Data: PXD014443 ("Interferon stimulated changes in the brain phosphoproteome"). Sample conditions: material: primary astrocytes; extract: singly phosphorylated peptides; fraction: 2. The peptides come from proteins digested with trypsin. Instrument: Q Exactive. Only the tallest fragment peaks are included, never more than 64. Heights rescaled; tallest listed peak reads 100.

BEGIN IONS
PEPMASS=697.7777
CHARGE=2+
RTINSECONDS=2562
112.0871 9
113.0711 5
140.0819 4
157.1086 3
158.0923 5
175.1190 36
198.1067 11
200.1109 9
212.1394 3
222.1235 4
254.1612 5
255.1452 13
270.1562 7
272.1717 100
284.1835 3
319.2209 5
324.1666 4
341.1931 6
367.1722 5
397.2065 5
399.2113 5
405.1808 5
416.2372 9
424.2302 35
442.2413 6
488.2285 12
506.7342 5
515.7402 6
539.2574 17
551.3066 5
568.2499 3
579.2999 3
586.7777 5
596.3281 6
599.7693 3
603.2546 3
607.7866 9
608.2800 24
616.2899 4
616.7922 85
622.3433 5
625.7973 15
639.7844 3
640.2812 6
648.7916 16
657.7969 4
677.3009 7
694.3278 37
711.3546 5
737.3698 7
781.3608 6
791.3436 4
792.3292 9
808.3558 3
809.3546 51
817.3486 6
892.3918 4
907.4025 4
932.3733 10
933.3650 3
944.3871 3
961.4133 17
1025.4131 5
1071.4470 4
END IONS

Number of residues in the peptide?
Length: 9 residues.

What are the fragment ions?
272.1717 y2+ | 809.3546 b5+ | 694.3278 b4+ | 175.1190 y1+ | 648.7916 precursor-H3PO4++ | 255.1452 y2-NH3+ | 488.2285 y4-H3PO4+ | 112.0871 immonium R-NH3 | 416.2372 b2+ | 792.3292 b5-NH3+ | 677.3009 b4-NH3+ | 781.3608 a5+ | 341.1931 y3-H3PO4+ | 1025.4131 b7-H3PO4+ | 158.0923 y1-NH3+ | 254.1612 y2-H2O+ | 399.2113 b2-NH3+ | 405.1808 b5++ | 551.3066 a3+ | 892.3918 b6-CH4SO+ | 791.3436 b5-H2O+ | 603.2546 y5-H3PO4+ | 157.1086 y1-H2O+ | 579.2999 b3+

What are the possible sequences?
(+144.10)-RDYDDM(+15.99)S(+79.97)PR - 0.99